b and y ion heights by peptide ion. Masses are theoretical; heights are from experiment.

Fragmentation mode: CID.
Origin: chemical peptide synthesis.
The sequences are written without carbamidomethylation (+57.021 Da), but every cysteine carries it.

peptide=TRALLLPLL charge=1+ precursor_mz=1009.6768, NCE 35
329.19 6 b3
342.24 12 y3
442.28 12 b4
455.32 16 y4
555.36 58 b5
568.41 1 y5
668.45 100 b6
752.53 1 y7
765.50 14 b7
878.58 94 b8
908.63 13 y8

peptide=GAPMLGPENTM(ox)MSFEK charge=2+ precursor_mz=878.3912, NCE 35
276.16 1 y2
357.16 2 b4
423.22 1 y3
470.24 12 b5
502.21 1 y8^2+
510.26 3 y4
527.26 10 b6
615.26 1 y10^2+
624.32 1 b7
641.30 2 y5
643.77 1 y11^2+
700.32 9 y12^2+
753.36 1 b8
765.84 1 y13^2+
788.33 2 y6
814.36 100 y14^2+
849.88 1 y15^2+
867.40 1 b9
889.38 2 y7
968.45 1 b10
1003.42 2 y8
1115.49 1 b11
1132.46 1 y9
1229.52 34 y10
1246.53 2 b12
1286.54 55 y11
1333.56 1 b13
1399.62 6 y12
1480.63 2 b14
1530.66 1 y13
1609.67 2 b15
1627.72 1 y14

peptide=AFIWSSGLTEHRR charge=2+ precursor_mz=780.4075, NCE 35
219.11 2 b2
331.22 6 y2
332.20 30 b3
406.23 4 y6^2+
434.74 11 y7^2+
468.28 100 y3
478.26 15 y8^2+
518.28 31 b4
521.77 24 y9^2+
597.32 28 y4
605.31 14 b5
614.81 25 y10^2+
615.30 34 b11^2+
671.35 47 y11^2+
692.34 7 b6
693.35 13 b12^2+
698.37 15 y5
744.89 20 y12^2+
749.36 59 b7
811.45 7 y6
862.45 14 b8
868.47 23 y7
955.51 13 y8
963.49 8 b9
1042.54 19 y9
1092.54 12 b10
1228.62 9 y10
1229.59 17 b11
1341.70 1 y11
1385.70 70 b12

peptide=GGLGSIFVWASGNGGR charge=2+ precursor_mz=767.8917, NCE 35
289.16 5 y3
372.19 6 b5
402.69 2 y8^2+
403.20 11 y4
460.23 33 y5
485.27 6 b6
547.26 65 y6
582.30 6 y11^2+
618.30 62 y7
632.34 23 b7
654.33 8 y13^2+
731.41 61 b8
739.38 42 y15^2+
804.37 100 y8
903.44 35 y9
917.49 22 b9
988.53 27 b10
1050.51 79 y10
1075.56 17 b11
1132.58 9 b12
1163.60 15 y11
1246.62 5 b13
1250.63 7 y12
1303.64 6 b14
1360.66 3 b15
1477.75 2 y15

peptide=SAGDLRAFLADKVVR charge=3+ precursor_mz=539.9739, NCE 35
159.08 1 b2
175.12 2 y1
187.13 1 y3^2+
216.10 1 b3
251.18 5 y4^2+
274.19 3 y2
300.66 1 b6^2+
308.69 2 y5^2+
331.12 2 b4
336.18 1 b7^2+
344.21 5 y6^2+
373.26 13 y3
400.75 4 y7^2+
409.71 1 b8^2+
444.21 1 b5
466.25 3 b9^2+
474.29 1 y8^2+
501.35 15 y4
509.81 2 y9^2+
559.29 1 b11^2+
587.86 2 y10^2+
600.31 2 b6
616.38 14 y5
623.33 2 b12^2+
644.40 35 y11^2+
671.35 2 b7
672.87 3 b13^2+
687.41 18 y6
701.91 4 y12^2+
722.40 5 b14^2+
730.42 100 y13^2+
765.94 11 y14^2+
800.50 5 y7
818.42 8 b8
931.50 5 b9
947.57 1 y8
1002.54 4 b10
1018.60 1 y9
1117.56 5 b11
1245.66 1 b12

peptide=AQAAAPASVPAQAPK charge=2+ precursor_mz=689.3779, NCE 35
200.10 2 b2
244.17 1 y2
271.14 7 b3
315.20 2 y3
342.18 8 b4
355.71 1 y7^2+
399.23 1 y8^2+
413.21 34 b5
443.26 1 y4
483.27 7 y10^2+
510.27 2 b6
514.30 1 y5
518.79 4 y11^2+
554.31 1 y12^2+
581.30 5 b7
611.35 25 y6
653.86 1 y14^2+
668.34 3 b8
710.42 6 y7
767.40 12 b9
797.45 6 y8
864.46 1 b10
868.49 2 y9
935.49 1 b11
965.54 100 y10
1036.58 17 y11
1063.55 2 b12
1107.62 6 y12
1134.59 3 b13
1178.65 5 y13
1231.64 1 b14

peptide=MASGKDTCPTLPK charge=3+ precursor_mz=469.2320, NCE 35
147.11 1 y1
179.13 1 y3^2+
203.08 9 b2
238.12 1 b5^2+
244.17 2 y2
278.18 5 y5^2+
290.12 1 b3
346.16 1 b7^2+
357.25 2 y3
358.19 2 y6^2+
408.72 3 y7^2+
426.17 8 b8^2+
458.30 7 y4
475.23 1 b5
525.22 2 b10^2+
530.28 1 y9^2+
555.35 14 y5
558.79 4 y10^2+
581.77 3 b11^2+
590.26 3 b6
602.31 100 y11^2+
630.29 8 b12^2+
637.82 65 y12^2+
691.31 1 b7
715.38 1 y6
816.43 1 y7
851.34 1 b8
931.46 1 y8
948.39 1 b9
1049.44 1 b10
1059.55 1 y9
1116.57 1 y10

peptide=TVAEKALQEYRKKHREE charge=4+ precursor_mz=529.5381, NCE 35
201.12 46 b2
217.11 1 y3^2+
265.15 1 b5^2+
272.16 3 b3
276.16 1 y6^3+
277.10 1 y2
285.64 7 y4^2+
300.67 1 b6^2+
328.19 1 y7^3+
349.68 4 y5^2+
357.21 1 b7^2+
382.54 23 y8^3+
401.20 3 b4
413.73 3 y6^2+
421.24 1 b8^2+
425.56 3 y9^3+
430.57 1 b11^3+
433.20 3 y3
468.24 9 y10^3+
473.26 1 b12^3+
505.94 7 y11^3+
515.96 8 b13^3+
561.65 1 b14^3+
567.30 3 b10^2+
570.26 12 y4
572.32 63 y13^3+
573.31 26 y8^2+
600.34 4 b6
613.68 2 b15^3+
615.33 26 y14^3+
645.35 1 b11^2+
656.70 4 b16^3+
672.03 100 y16^3+
698.36 4 y5
701.86 18 y10^2+
709.39 2 b12^2+
713.42 3 b7
758.40 17 y11^2+
773.44 8 b13^2+
793.92 44 y12^2+
826.45 2 y6
841.48 1 b8
857.97 14 y13^2+
922.49 1 y14^2+
958.01 1 y15^2+
970.52 2 b9
1145.62 1 y8

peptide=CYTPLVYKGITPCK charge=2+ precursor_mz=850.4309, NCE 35
307.14 6 y2
324.10 16 b2
402.23 2 y7^2+
404.20 35 y3
425.15 38 b3
505.24 14 y4
513.26 1 b8^2+
522.20 1 b4
533.29 3 y9^2+
598.31 2 b10^2+
618.33 6 y5
635.29 5 b5
638.36 54 y11^2+
648.84 1 b11^2+
675.35 24 y6
688.88 50 y12^2+
697.36 1 b12^2+
734.35 16 b6
770.42 4 y13^2+
777.38 3 b13^2+
803.44 19 y7
897.42 6 b7
966.51 61 y8
1025.51 2 b8
1065.58 26 y9
1082.53 2 b9
1178.66 8 y10
1195.62 21 b10
1275.71 100 y11
1296.67 36 b11
1376.76 16 y12
1393.72 1 b12
1553.75 2 b13

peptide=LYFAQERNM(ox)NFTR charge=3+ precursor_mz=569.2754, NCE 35
175.12 1 y1
277.15 10 b2
399.68 1 y6^2+
423.24 1 y3
424.22 2 b3
454.73 1 b7^2+
477.73 5 y7^2+
495.26 1 b4
537.28 1 y4
542.25 4 y8^2+
585.27 1 b9^2+
606.28 7 y9^2+
623.32 1 b5
641.80 13 y10^2+
642.30 13 b10^2+
684.31 1 y5
715.34 100 y11^2+
715.83 100 b11^2+
752.36 1 b6
766.35 1 b12^2+
796.87 7 y12^2+
798.36 3 y6
908.46 1 b7
954.46 1 y7
1022.51 1 b8

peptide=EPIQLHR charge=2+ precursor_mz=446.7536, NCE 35
175.12 39 y1
227.10 2 b2
277.16 9 y4^2+
312.18 59 y2
333.71 40 y5^2+
340.19 3 b3
382.23 100 y6^2+
425.26 49 y3
468.25 2 b4
553.32 36 y4
581.33 4 b5
666.40 12 y5
718.39 12 b6
763.46 1 y6

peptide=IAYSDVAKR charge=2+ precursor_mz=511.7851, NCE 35
175.12 14 y1
185.13 10 b2
237.16 4 y4^2+
294.68 3 y5^2+
303.21 12 y2
338.19 7 y6^2+
348.19 5 b3
374.25 13 y3
419.72 100 y7^2+
435.22 5 b4
455.24 65 y8^2+
473.32 17 y4
550.25 6 b5
588.35 17 y5
649.32 7 b6
675.38 36 y6
720.36 4 b7
838.44 33 y7
848.45 3 b8
909.48 7 y8

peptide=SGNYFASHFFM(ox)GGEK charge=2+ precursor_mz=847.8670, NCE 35
259.10 6 b3
276.16 2 y2
333.18 3 y3
390.20 17 y4
416.19 1 y7^2+
422.17 19 b4
484.72 3 y8^2+
506.22 9 b9^2+
528.23 3 y9^2+
537.23 13 y5
563.75 4 y10^2+
569.24 16 b5
637.29 16 y11^2+
640.27 9 b6
653.27 1 b11^2+
684.30 42 y6
710.29 9 b13^2+
718.82 19 y12^2+
727.30 7 b7
774.81 8 b14^2+
775.84 18 y13^2+
804.35 9 y14^2+
831.37 63 y7
864.36 26 b8
968.43 67 y8
1011.43 41 b9
1055.46 100 y9
1126.50 98 y10
1158.50 29 b10
1273.57 45 y11
1305.54 18 b11
1362.56 4 b12
1419.58 4 b13
1436.63 4 y12
1548.62 20 b14
1550.67 1 y13

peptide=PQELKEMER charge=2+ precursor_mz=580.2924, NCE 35
175.12 25 y1
226.12 33 b2
282.63 3 y4^2+
298.67 4 b5^2+
304.16 14 y2
355.16 34 b3
363.20 2 b6^2+
403.22 13 y6^2+
435.20 16 y3
468.25 29 b4
493.24 25 b8^2+
531.77 51 y8^2+
564.24 100 y4
596.34 14 b5
692.34 41 y5
725.38 3 b6
805.42 50 y6
856.42 6 b7
934.47 84 y7
985.47 53 b8
1062.52 7 y8